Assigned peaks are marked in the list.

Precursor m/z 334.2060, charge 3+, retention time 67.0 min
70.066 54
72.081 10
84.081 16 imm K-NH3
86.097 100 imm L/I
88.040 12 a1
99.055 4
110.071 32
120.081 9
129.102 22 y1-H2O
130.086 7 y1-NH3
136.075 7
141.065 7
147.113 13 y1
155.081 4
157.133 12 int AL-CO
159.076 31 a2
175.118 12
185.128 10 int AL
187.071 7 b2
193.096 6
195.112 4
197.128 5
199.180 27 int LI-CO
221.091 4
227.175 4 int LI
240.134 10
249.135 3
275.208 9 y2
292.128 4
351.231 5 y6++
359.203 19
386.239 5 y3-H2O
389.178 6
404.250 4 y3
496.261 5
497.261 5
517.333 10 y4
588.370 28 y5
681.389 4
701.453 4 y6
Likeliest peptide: DALIAIEKK
Match probability: 0.99
Competing matches: none
PTMs: none
Backbone bonds with an ion: 7 of 8
Source protein: Leucine--tRNA ligase, cytoplasmic (CDC60, P26637)
Location: 14-22
Taxon: Saccharomyces cerevisiae
Order taken from the database: D1-A2

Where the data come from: The biological material was derived from Saccharomyces cerevisiae. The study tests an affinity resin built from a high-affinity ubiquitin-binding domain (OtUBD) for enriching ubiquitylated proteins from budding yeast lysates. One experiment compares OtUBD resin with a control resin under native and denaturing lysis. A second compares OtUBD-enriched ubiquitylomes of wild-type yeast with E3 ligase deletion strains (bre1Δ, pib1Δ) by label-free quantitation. Proteolysis was carried out with trypsin. These spectra were measured on Q Exactive.